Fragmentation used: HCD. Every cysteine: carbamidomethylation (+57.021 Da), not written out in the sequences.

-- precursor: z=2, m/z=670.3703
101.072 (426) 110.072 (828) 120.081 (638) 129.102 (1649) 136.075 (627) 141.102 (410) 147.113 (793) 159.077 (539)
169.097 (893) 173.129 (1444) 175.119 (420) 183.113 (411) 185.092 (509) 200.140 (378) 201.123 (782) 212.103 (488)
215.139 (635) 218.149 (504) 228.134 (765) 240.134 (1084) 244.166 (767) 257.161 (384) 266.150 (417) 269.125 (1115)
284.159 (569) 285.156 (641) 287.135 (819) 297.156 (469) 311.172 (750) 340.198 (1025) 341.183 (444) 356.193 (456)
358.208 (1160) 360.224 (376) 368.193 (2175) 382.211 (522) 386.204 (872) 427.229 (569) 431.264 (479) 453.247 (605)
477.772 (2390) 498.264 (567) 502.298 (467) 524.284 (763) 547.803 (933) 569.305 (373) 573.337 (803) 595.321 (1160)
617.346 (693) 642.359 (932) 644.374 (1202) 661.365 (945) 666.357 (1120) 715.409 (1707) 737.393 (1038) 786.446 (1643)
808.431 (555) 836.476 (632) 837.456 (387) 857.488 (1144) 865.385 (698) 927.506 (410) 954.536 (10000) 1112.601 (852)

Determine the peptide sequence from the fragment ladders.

Precursor m/z = 670.3703, charge = 2+, neutral mass = 1338.726 Da.

y ions in order from the C-terminus, measured from water plus a proton (19.018):
y1 147.113: +128.095 = K
y2 218.149: +71.036 = A
y4 360.224: +142.075 = perhaps A + A
y5 431.264: +71.040 = A
y6 502.298: +71.034 = A
y7 573.337: +71.039 = A
y8 644.374: +71.037 = A
y9 715.409: +71.035 = A
y10 786.446: +71.037 = A
y11 857.488: +71.042 = A
y12 954.536: +97.048 = P
y14 1112.601: +158.065 = maybe A + S, or G + T; order not shown
Subtracting the last y ion from MH+: 227.13 = maybe A + R, or L/I + N, or Q + V; order not shown

Reading the b ions from the N-terminus, with a proton (1.007) as the start:
b? 228.134: +227.127 = maybe A + R, or L/I + N, or Q + V; order not shown
b? 285.156: +57.022 = G
b? 386.204: +101.048 = T

These steps get as far as [227.127 Da]GTPAAAAAAA[142.075 Da]AK, leaving the gaps open.

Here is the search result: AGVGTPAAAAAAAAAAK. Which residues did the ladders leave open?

AGV accounts for the 227.127 gap (calc. 227.127).
AA accounts for the 142.075 gap (calc. 142.074).
The peptide's calculated mass is 1338.726 Da.

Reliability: 0.99
Peak annotations: {"y1": 147.113, "y2": 218.149, "y4": 360.224, "y5": 431.264, "y6": 502.298, "y7": 573.337, "y8": 644.374, "y9": 715.409, "y9^2": 358.208, "y10": 786.446, "y11": 857.488, "y12": 954.536, "y12^2": 477.772, "y14": 1112.601, "b3": 228.134, "b4": 285.156, "b5": 386.204, "y1-18": 129.102, "y2-17": 201.123, "y14-18^2": 547.803, "b5-18": 368.193, "a2": 101.072, "a3": 200.140, "a4": 257.161, "precursor-18^2": 661.365, "internal PA-28": 141.102, "internal GT": 159.077, "internal PA": 169.097, "internal PAA": 240.134, "internal PAAA": 311.172, "internal TPAA": 341.183, "internal PAAAA": 382.211, "internal PAAAAA": 453.247}